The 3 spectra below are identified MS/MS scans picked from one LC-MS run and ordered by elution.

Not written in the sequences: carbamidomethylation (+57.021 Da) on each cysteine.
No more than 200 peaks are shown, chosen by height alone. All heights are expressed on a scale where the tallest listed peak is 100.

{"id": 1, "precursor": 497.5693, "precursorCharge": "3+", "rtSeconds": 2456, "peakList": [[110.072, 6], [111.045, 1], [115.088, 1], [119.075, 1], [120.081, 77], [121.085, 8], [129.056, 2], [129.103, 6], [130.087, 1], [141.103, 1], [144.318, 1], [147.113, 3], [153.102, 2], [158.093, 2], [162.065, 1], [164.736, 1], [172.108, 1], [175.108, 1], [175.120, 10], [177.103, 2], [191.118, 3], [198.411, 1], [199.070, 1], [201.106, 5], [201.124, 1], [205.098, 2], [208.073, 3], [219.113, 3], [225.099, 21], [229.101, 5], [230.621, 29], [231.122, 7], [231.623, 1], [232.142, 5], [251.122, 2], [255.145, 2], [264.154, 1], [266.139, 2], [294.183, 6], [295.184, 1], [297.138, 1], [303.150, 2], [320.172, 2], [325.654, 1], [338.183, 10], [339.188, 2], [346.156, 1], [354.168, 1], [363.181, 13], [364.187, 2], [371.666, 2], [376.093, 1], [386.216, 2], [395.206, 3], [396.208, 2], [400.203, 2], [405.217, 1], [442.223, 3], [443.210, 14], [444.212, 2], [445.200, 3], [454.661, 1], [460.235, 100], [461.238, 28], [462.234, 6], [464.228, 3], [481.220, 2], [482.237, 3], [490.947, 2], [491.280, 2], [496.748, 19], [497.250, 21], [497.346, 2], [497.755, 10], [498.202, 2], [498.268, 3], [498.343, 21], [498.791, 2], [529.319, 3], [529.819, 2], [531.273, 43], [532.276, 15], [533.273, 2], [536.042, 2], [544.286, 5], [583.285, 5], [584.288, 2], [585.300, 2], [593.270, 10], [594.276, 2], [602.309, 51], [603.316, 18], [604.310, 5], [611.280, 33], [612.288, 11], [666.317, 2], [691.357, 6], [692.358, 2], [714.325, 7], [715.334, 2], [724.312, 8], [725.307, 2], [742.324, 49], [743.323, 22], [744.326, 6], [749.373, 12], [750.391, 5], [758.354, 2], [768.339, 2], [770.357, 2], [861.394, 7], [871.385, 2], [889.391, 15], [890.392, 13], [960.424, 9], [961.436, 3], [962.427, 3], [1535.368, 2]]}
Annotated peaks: y4 at 460.235; imm. F at 120.081; y6 at 602.309; b7 at 742.324; y5 at 531.273; b6 at 611.280; y4 2+ at 230.621; y4 13C at 461.238; b7 13C at 743.323; b2 at 225.099; y6 13C at 603.316; b8 at 889.391; y5 13C at 532.276; y4-NH3 at 443.210; y3 at 363.181; b8 13C at 890.392; y7 at 749.373; b6 13C at 612.288; b3 at 338.183; y1 at 175.120; b6-H2O at 593.270; b9 at 960.424; b7-H2O at 724.312; imm. F 13C at 121.085; a8 at 861.394; y4 2+ 13C at 231.122; a7 at 714.325; imm. H at 110.072; b7 13C2 at 744.326; a6 at 583.285; y2 at 232.142; internal-PM at 229.101; internal-PM-CO at 201.106; internal-FA at 219.113; b5-H2O at 464.228; b8 2+ at 445.200; internal-FA-CO at 191.118; b4 at 395.206; y4-H2O at 442.223; b5 at 482.237; y4-NH3 13C at 444.212; y1-NH3 at 158.093; b8-H2O at 871.385; b3-H2O at 320.172; b3 13C at 339.188; b7 2+ at 371.666; y5 2+ at 266.139; y3 13C at 364.187; a6 13C at 584.288; b6-H2O 13C at 594.276; a7 13C at 715.334; y3-NH3 at 346.156; b6-H2O 2+ at 297.138; y4 2+ 13C2 at 231.623
Peptide matches:
1) SHLGSEMFAAPMGR (near certain, 99%)
Chemical formula: C63H99N19O19S2; Explained intensity: 78%; Source protein: Sphingosine kinase 1 (SPHK1, Q9NYA1)

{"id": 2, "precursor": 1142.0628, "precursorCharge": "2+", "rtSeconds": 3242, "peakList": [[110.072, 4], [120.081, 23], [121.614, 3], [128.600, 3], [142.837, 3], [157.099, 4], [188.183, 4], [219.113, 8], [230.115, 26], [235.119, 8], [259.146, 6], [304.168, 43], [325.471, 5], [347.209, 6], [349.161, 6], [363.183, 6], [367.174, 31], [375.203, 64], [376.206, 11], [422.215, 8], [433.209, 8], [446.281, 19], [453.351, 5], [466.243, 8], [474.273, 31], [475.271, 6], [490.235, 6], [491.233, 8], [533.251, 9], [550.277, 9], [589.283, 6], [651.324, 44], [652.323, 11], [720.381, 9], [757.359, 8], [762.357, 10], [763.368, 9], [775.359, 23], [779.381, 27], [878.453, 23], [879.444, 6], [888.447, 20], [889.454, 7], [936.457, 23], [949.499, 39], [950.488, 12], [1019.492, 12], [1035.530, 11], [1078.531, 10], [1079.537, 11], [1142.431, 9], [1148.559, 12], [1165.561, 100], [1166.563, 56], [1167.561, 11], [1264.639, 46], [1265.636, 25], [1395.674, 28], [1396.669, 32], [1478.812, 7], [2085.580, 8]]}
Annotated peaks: y11 at 1165.561; b4 at 375.203; y11 13C at 1166.563; y12 at 1264.639; y6 at 651.324; b3 at 304.168; y9 at 949.499; y13 13C at 1396.669; b5 at 474.273; y3 at 367.174; y13 at 1395.674; y7 at 779.381; y2 at 230.115; y12 13C at 1265.636; y8 at 878.453; b8 at 775.359; imm. F at 120.081; b9 at 888.447; a5 at 446.281; b10 at 1019.492; b4 13C at 376.206; y11 13C2 at 1167.561; y6 13C at 652.323; y10 13C at 1079.537; y10 at 1078.531; y7-NH3 at 762.357; internal-FA at 219.113; internal-HP at 235.119; b8-H2O at 757.359; internal-FAVD at 433.209; y4 at 466.243; internal-GQVH at 422.215; b9 13C at 889.454; a4 at 347.209; y3-H2O at 349.161; imm. H at 110.072; b2 at 157.099
Peptide matches:
1) GVFAVDGELMVSEAVQGQVHPN (near certain, 99%)
Chemical formula: C99H155N27O33S; Explained intensity: 82%; Source protein: Sphingosine kinase 1 (SPHK1, Q9NYA1)

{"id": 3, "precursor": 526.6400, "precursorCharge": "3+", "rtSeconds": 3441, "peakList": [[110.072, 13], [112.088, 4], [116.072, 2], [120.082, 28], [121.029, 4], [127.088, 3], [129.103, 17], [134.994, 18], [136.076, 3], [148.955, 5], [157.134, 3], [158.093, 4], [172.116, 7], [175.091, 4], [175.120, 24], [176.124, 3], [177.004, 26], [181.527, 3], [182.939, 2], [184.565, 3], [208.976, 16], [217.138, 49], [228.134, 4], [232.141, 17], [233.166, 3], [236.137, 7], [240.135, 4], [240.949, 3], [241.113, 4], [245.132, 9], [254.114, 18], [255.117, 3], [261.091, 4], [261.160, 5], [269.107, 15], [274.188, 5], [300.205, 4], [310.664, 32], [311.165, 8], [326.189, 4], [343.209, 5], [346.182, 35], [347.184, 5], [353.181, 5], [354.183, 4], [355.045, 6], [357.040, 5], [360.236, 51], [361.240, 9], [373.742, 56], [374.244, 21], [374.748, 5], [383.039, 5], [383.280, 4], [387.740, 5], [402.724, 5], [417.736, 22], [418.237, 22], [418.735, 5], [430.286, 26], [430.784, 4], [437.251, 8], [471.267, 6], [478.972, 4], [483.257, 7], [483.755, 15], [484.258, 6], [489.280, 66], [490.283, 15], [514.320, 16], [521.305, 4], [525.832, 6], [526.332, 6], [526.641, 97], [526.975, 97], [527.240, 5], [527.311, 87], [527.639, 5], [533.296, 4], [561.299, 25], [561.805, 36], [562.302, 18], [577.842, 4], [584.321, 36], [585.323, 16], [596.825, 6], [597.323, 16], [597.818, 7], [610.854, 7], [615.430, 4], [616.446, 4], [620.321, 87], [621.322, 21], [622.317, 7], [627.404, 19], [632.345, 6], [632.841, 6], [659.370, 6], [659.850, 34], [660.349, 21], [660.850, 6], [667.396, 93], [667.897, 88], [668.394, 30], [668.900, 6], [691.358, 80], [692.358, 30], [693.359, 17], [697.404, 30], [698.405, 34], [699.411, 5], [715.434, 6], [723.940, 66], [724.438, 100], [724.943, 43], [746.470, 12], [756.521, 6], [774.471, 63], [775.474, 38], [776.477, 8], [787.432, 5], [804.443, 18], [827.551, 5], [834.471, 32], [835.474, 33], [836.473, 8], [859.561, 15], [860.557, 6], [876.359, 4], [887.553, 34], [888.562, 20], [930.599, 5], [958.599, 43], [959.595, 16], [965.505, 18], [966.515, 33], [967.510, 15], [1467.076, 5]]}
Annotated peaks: y12 2+ 13C at 724.438; prec 3+ at 526.641; prec 3+ 13C at 526.975; y11 2+ at 667.396; y11 2+ 13C at 667.897; y5 at 620.321; prec 3+ 13C2 at 527.311; y6 at 691.358; y12 2+ at 723.940; y4 at 489.280; b6 at 774.471; y3 at 360.236; a2 at 217.138; b8 at 958.599; y12 2+ 13C2 at 724.943; b6 13C at 775.474; y6 2+ at 346.182; b7 at 887.553; y5 2+ at 310.664; y11 2+ 13C2 at 668.394; y6 13C at 692.358; imm. F at 120.082; y1 at 175.120; y5 13C at 621.322; internal-LFL at 374.244; b7 13C at 888.562; b5 at 627.404; y7 at 804.443; y2 at 232.141; y6 13C2 at 693.359; b4 at 514.320; b8 13C at 959.595; a7 at 859.561; y4 13C at 490.283; y3 13C at 361.240; b2 at 245.132; b6 13C2 at 776.477; y5 2+ 13C at 311.165; y10 2+ at 610.854; y4-H2O 2+ at 236.137; y4-H2O at 471.267; a7 13C at 860.557; y11 2+ 13C3 at 668.900; y7 2+ at 402.724; y3-NH3 at 343.209; a8 at 930.599; b6 2+ at 387.740; internal-LF at 261.160; y1-NH3 at 158.093; internal-ME at 261.091; internal-LLR at 383.280; imm. R-NH3 at 112.088; internal-LF-CO at 233.166; y1 13C at 176.124
Peptide matches:
1) MLLRLFLAMEKGR (near certain, 99%)
Chemical formula: C71H124N20O16S2; Explained intensity: 64%; Source protein: Sphingosine kinase 1 (SPHK1, Q9NYA1)

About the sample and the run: Sample species: Homo sapiens. Method used for fragmentation: HCD.